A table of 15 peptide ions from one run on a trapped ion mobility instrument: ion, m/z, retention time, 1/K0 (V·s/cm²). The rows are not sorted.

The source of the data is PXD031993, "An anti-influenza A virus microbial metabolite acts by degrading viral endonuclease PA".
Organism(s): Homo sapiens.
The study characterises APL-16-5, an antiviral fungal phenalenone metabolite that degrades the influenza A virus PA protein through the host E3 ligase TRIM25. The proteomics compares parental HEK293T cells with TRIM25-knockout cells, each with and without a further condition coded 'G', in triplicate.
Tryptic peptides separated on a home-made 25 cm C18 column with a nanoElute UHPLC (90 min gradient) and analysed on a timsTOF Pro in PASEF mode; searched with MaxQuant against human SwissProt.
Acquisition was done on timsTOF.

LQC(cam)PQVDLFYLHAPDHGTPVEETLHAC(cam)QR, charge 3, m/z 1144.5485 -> 1/K0 1.154, RT 58.1 min
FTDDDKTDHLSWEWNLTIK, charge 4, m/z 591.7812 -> 1/K0 0.852, RT 63.2 min
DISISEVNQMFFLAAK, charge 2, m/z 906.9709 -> 1/K0 1.128, RT 86.1 min
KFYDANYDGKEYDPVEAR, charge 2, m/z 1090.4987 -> 1/K0 1.189, RT 30.9 min
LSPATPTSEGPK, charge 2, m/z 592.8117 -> 1/K0 0.904, RT 13.9 min
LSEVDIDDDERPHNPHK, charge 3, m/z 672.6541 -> 1/K0 0.896, RT 14.1 min
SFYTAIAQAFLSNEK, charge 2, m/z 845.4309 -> 1/K0 1.101, RT 84.3 min
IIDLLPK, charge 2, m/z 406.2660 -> 1/K0 0.786, RT 51.5 min
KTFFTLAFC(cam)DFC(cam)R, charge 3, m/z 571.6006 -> 1/K0 0.845, RT 71.3 min
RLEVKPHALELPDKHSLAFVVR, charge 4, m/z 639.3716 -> 1/K0 0.964, RT 44.7 min
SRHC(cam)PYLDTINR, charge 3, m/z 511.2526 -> 1/K0 0.777, RT 16.7 min
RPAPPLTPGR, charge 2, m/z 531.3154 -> 1/K0 0.866, RT 12.3 min
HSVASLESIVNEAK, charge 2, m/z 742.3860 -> 1/K0 1.028, RT 42.5 min
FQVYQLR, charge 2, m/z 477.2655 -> 1/K0 0.842, RT 38.9 min
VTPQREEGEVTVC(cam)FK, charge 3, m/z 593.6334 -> 1/K0 0.829, RT 28.2 min